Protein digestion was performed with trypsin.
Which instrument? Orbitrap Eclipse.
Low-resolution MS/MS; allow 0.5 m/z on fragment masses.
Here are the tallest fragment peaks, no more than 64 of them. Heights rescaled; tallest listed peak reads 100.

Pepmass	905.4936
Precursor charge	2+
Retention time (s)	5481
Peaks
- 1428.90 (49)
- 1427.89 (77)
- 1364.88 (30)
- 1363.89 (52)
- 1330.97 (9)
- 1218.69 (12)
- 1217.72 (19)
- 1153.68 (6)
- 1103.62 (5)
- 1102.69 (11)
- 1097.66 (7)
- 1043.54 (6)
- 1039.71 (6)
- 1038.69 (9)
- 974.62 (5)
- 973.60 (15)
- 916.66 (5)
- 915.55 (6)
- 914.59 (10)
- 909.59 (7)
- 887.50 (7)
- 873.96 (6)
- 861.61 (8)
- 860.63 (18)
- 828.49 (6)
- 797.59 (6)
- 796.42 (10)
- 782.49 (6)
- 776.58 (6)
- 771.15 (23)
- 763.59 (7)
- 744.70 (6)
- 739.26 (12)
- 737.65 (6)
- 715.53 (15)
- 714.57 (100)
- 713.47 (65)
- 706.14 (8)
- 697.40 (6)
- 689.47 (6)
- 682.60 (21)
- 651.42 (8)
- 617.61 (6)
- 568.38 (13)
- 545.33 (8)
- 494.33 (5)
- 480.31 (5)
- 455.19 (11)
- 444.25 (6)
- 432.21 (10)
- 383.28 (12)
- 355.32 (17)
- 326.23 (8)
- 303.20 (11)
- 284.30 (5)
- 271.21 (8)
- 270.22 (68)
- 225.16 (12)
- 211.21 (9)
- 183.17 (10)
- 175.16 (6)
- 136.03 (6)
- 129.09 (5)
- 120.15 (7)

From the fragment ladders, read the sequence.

Converting the precursor at m/z 905.4936 (2+) to neutral mass gives 1808.973 Da.

y series read C-terminus first; origin at water plus a proton (19.018):
y1 175.16: +156.14 = R
y2 303.20: +128.04 = K/Q
y3 432.21: +129.01 = E
y4 545.33: +113.12 = L/I
y6 713.47: +168.14 = a gap that may be A + P (this step gives no order)
y7 860.63: +147.16 = a mass that would fit F, or M(+15.99)
y8 973.60: +112.97 = L/I
y9 1102.69: +129.09 = E
y10 1217.72: +115.03 = D
y11 1330.97: +113.25 = L/I
y12 1427.89: +96.92 = P
Delta (MH+ - last y): 382.09 = an unresolved gap

From the N-terminus, the b series, with one proton (1.007) as its origin:
b 270.22: +269.21 = a gap that may be L/I + R (this step gives no order)
b 383.28: +113.06 = L/I
b 480.31: +97.03 = P
b 1097.66: +617.35 = an unresolved gap

Result: [gap 269.21]LPLDEL[gap 147.16][gap 168.14]LE(K/Q)R, incomplete where a mass is shown. L stands for leucine or isoleucine, which have the same mass.

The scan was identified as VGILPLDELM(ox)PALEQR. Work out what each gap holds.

269.21: VGI, 269.174 by calculation
147.16: M(ox), 147.035 by calculation
168.14: PA, 168.090 by calculation
Whole peptide: calculated 1808.971 Da, measured 1808.973.

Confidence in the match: firm, 99%
Annotation: 129.09 is a2 | 175.16 is y1 | 270.22 is b3 | 303.20 is y2 | 355.32 is a4 | 383.28 is b4 | 432.21 is y3 | 480.31 is b5 | 545.33 is y4 | 713.47 is y6 | 714.57 is y12++ | 771.15 is y13++ | 860.63 is y7 | 861.61 is y7 isotope | 973.60 is y8 | 974.62 is y8 isotope | 1097.66 is b10 | 1102.69 is y9 | 1103.62 is y9 isotope | 1217.72 is y10 | 1218.69 is y10 isotope | 1330.97 is y11 | 1427.89 is y12 | 1428.90 is y12 isotope